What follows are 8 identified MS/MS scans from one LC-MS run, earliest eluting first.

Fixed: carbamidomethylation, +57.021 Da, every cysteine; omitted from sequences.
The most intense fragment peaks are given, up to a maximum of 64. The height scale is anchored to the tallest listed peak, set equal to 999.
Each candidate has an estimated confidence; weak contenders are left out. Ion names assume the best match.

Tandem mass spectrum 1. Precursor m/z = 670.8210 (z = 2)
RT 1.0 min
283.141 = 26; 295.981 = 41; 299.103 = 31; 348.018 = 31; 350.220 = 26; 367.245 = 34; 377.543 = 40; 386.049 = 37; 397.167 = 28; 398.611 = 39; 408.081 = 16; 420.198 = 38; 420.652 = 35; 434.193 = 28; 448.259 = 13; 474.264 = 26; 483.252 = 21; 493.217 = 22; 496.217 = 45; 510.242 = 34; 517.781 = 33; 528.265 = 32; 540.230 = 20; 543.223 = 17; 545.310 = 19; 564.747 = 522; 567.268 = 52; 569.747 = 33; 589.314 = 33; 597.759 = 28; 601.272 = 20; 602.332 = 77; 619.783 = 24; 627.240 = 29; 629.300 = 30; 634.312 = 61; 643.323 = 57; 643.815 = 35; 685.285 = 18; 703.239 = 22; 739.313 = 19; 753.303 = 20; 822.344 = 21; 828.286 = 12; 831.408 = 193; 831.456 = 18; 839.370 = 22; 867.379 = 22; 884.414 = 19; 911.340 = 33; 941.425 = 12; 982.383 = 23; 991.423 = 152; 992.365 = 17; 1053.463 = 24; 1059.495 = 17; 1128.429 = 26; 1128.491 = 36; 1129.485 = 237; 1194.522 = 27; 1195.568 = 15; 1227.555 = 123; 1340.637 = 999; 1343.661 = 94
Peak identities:
prec: 1340.637
y12 2+: 564.747
y10: 831.408
y11: 991.423
y13: 1227.555
y7: 602.332
b5: 567.268
y11 2+: 496.217
y12: 1128.491
b4: 510.242
internal-VHC: 397.167
b9 2+: 434.193
b13 2+: 597.759
b13: 1194.522
y5: 474.264
b3: 350.220
b9: 867.379
y6: 545.310
b7: 739.313
Putative IDs: {"IVHCGGDGAGQAAK": "99%"}
Formula: C54H89N19O19S
Precursor error: -2.1 ppm
Bonds covered: 9 of 13
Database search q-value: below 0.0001
Protein match: 3-hydroxyisobutyrate dehydrogenase (mmsB, Q57CI4)

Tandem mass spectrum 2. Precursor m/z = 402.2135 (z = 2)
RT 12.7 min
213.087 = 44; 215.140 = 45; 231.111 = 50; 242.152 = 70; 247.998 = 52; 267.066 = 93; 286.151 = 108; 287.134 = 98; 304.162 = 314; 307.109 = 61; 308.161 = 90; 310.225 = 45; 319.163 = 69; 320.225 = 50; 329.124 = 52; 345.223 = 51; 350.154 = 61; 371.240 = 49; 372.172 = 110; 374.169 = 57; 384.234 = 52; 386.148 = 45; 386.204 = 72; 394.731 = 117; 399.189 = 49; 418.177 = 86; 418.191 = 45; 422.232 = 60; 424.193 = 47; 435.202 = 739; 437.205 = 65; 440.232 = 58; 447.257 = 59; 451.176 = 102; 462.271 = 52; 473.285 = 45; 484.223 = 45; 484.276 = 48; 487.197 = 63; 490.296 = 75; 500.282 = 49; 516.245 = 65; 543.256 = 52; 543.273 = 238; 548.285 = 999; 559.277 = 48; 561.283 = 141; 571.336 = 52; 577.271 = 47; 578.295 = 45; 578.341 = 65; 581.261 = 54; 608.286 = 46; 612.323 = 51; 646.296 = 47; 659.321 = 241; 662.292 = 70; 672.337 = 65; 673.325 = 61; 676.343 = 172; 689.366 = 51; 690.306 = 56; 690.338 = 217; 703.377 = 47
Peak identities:
y5-H2O: 543.273
y6: 690.338
y5: 561.283
b3: 372.172
y3: 319.163
a2: 215.140
Putative IDs: {"IEEIDGK": "90%"}
Formula: C34H58N8O14
Precursor error: +6.5 ppm
Bonds covered: 4 of 6
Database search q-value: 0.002
Protein match: Leucine--tRNA ligase (leuS, Q57B80)

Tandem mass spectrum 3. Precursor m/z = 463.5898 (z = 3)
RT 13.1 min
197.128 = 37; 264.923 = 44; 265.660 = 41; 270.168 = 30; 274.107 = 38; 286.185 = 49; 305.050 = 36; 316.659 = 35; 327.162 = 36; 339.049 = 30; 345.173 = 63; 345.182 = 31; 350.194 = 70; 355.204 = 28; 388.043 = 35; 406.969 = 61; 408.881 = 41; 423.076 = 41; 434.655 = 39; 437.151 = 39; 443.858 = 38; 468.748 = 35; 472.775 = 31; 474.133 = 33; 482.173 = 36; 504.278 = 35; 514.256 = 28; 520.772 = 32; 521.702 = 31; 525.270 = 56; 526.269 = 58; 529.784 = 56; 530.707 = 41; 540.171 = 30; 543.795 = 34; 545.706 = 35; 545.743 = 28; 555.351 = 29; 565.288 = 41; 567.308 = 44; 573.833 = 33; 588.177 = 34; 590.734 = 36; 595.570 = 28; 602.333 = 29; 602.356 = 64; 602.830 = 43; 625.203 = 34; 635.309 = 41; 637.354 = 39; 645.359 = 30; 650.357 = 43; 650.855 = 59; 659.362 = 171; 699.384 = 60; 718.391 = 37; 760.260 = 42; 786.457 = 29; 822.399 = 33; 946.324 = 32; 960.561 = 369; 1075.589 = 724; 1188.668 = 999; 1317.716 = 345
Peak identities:
y10: 1188.668
y9: 1075.589
y8: 960.561
y11: 1317.716
y11 2+: 659.362
y11-NH3 2+: 650.855
y9-NH3 2+: 529.784
y2-NH3: 286.185
y11-H2O 2+: 650.357
Putative IDs: {"AELDTTRGELKR": "90%"}
Formula: C57H101N19O21
Precursor error: +4.0 ppm
Bonds covered: 4 of 11
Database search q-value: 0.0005
Protein match: Kinesin (BruAb1_1029, Q57DA5)

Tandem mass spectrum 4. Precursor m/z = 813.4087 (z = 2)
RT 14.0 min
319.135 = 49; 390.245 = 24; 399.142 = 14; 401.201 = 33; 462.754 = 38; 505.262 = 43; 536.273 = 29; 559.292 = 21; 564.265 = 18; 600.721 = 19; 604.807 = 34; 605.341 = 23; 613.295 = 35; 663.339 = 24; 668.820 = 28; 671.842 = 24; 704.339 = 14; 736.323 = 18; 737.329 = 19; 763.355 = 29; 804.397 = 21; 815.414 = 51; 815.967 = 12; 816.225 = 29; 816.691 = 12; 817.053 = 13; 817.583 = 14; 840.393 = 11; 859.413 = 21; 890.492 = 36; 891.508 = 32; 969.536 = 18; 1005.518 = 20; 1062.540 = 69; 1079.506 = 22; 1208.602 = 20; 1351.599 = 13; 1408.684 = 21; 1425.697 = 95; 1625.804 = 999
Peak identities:
prec: 1625.804
y13: 1425.697
y10: 1062.540
y4: 505.262
y8: 890.492
y11 2+: 613.295
b4: 401.201
a5: 536.273
y12-H2O 2+: 668.820
y6: 663.339
y13-NH3: 1408.684
prec-H2O 2+: 804.397
y9: 1005.518
y11-NH3: 1208.602
b5: 564.265
b7: 736.323
y13-H2O 2+: 704.339
b13: 1351.599
Putative IDs: {"SLAEYGDKVSADDKK": "99%"}
Formula: C69H112N18O27
Precursor error: +5.2 ppm
Bonds covered: 8 of 14
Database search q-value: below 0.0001
Protein match: Chaperone protein DnaK (dnaK, Q57AD7)

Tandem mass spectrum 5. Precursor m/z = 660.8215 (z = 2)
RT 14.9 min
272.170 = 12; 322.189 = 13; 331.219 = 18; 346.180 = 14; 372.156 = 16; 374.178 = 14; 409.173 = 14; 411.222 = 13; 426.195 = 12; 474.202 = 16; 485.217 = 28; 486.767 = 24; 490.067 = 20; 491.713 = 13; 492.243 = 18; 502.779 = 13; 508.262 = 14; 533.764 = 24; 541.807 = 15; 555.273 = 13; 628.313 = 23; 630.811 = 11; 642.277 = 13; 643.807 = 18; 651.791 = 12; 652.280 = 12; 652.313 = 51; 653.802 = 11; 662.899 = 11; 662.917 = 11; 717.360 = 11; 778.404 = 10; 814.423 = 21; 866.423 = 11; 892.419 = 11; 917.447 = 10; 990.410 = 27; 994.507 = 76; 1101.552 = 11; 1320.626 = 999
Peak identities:
prec: 1320.626
y8: 994.507
prec-NH3 2+: 652.313
b10: 990.410
y5-NH3: 628.313
y7-NH3: 814.423
y2: 331.219
y9 2+: 555.273
Putative IDs: {"GPGDYVSQADRR": "90%"}
Formula: C54H85N19O20
Precursor error: +5.0 ppm
Bonds covered: 3 of 11
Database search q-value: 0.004
Protein match: Inositol-1-monophosphatase (BruAb1_1696, Q57BG9)

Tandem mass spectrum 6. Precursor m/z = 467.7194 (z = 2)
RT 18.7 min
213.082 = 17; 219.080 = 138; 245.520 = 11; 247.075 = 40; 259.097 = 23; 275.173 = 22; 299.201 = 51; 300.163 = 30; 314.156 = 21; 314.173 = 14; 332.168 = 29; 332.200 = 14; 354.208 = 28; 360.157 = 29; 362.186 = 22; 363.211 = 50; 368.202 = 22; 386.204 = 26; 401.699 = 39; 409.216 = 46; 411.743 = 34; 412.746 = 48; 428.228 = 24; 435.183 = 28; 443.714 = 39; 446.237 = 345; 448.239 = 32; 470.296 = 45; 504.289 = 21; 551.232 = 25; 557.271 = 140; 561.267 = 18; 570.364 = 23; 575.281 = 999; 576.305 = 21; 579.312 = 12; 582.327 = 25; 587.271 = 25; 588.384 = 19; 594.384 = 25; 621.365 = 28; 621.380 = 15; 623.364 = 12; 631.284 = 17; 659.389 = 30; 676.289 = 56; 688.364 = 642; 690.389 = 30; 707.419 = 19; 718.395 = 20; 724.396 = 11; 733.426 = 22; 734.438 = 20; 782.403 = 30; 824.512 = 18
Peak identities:
y5: 575.281
y6: 688.364
y4: 446.237
y5-H2O: 557.271
a2: 219.080
b2: 247.075
a3: 332.168
b3: 360.157
y4-H2O: 428.228
Putative IDs: {"DMIEEAAR": "90%"}
Formula: C37H63N11O15S
Precursor error: +1.8 ppm
Bonds covered: 3 of 7
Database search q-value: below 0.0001
Protein match: ModeA, molybdenum ABC transporter, periplasmic molybdenum-binding protein (modA, Q579Z5)

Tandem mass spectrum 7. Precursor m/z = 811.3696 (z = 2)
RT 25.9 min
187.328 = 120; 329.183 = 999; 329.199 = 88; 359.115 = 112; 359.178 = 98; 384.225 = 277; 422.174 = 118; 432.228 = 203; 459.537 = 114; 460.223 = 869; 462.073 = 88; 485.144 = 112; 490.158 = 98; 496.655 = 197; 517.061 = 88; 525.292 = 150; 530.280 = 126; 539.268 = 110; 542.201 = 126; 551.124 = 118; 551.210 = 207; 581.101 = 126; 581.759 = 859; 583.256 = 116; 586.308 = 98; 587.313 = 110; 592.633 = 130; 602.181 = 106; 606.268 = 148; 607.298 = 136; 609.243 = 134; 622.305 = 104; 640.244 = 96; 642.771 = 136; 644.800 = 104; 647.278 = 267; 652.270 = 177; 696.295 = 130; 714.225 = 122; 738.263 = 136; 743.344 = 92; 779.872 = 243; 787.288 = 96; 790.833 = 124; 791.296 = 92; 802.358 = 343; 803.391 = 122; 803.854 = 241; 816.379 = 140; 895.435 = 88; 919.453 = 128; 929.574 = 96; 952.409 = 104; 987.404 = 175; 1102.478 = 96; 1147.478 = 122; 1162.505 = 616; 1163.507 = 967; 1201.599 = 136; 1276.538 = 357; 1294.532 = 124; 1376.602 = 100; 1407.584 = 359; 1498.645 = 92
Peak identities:
b3: 329.183
b4: 460.223
y10 2+: 581.759
y10: 1162.505
y12: 1407.584
y11-NH3: 1276.538
prec-H2O 2+: 802.358
y11 2+: 647.278
y4: 551.210
a4: 432.228
y3: 422.174
b5-H2O: 539.268
internal-INM: 359.178
Putative IDs: {"TINMPNEATVEDCK": "90%"}
Formula: C65H108N18O26S2
Precursor error: +7.6 ppm
Bonds covered: 5 of 13
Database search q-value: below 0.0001
Protein match: Vitamin B12-dependent ribonucleotide reductase (BruAb1_1048, Q57D87)

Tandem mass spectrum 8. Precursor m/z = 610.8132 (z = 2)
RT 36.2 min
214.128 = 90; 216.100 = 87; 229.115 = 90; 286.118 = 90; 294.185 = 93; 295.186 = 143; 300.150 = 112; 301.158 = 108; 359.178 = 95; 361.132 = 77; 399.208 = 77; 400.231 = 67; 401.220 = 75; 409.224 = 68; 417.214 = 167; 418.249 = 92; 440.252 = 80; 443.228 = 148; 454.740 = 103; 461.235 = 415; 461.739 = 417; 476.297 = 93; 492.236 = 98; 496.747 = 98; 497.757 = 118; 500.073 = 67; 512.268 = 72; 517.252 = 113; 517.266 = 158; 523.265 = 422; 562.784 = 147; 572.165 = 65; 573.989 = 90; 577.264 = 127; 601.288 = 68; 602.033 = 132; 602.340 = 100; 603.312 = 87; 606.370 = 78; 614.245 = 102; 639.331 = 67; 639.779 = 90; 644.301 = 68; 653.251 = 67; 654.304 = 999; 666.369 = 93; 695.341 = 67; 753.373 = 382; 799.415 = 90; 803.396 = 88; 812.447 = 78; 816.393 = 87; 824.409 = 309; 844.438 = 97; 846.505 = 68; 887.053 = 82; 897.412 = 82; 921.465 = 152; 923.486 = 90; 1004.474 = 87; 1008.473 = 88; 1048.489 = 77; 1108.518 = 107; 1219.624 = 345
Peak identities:
y6: 654.304
y5: 523.265
y9 2+ M+1: 461.739
y9 2+: 461.235
y7: 753.373
y8: 824.409
y9: 921.465
b3: 300.150
y10 2+: 496.747
internal-AVMG: 359.178
b2: 229.115
internal-PAVM: 399.208
y3: 409.224
Putative IDs: {"LDAPAVMGGFSR": "90%"}
Formula: C53H85N15O16S
Precursor error: +8.1 ppm
Bonds covered: 7 of 11
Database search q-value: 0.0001
Protein match: N-formylglutamate amidohydrolase (BruAb1_1735, Q57BD1)

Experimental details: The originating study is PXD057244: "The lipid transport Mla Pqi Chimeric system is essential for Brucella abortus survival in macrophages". The sample originates from Brucella abortus. Conditions of this sample: material: cell lysate; extract: Strep-tag affinity pull-down of MpcA (MagStrep XT beads). Cleaved with trypsin. Measurements were performed with timsTOF Pro as the instrument.